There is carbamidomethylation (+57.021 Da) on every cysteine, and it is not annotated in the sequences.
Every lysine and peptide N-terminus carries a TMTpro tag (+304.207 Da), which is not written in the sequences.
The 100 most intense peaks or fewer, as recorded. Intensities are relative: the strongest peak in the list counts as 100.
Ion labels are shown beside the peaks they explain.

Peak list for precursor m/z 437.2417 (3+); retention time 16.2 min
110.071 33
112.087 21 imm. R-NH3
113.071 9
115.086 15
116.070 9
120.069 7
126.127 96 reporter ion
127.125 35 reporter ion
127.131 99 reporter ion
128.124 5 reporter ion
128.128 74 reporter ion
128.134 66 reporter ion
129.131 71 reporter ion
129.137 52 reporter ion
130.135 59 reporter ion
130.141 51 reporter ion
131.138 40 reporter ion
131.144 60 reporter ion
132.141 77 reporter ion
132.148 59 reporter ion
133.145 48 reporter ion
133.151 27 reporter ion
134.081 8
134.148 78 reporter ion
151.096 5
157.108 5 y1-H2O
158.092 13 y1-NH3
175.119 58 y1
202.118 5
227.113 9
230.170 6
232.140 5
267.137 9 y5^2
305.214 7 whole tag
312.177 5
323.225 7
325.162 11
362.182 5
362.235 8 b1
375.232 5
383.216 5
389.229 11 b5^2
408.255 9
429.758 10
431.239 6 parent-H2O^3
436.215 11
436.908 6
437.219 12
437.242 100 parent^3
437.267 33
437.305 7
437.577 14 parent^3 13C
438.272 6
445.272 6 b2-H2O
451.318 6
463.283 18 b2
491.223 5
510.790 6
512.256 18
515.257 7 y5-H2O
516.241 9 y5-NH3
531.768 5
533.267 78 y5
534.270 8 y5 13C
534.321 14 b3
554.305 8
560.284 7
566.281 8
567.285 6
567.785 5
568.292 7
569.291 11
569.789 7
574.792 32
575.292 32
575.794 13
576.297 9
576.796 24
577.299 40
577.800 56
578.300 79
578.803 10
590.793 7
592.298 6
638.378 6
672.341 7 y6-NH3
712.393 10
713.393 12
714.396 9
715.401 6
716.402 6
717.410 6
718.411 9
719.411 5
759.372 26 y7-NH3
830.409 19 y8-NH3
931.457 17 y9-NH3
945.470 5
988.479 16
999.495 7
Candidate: GTASRPSSSR [almost certain]
Modified residues: only the fixed ones; Molecular formula: C46[13C]7H93N17[15N]2O19; Monoisotopic mass: 1308.7071 Da; Precursor error: -2.9 ppm; Intensity explained: 66%; Bonds covered: 5 of 9; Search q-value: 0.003; Protein's organism: Homo sapiens; Precursor neutral mass: 1308.703 Da; Residues whose order the peaks leave open: S4-R5, P6-S9

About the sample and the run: The sample originates from Homo sapiens. For digestion, trypsin was used. Instrument and fragmentation method: Orbitrap Exploris 480, HCD.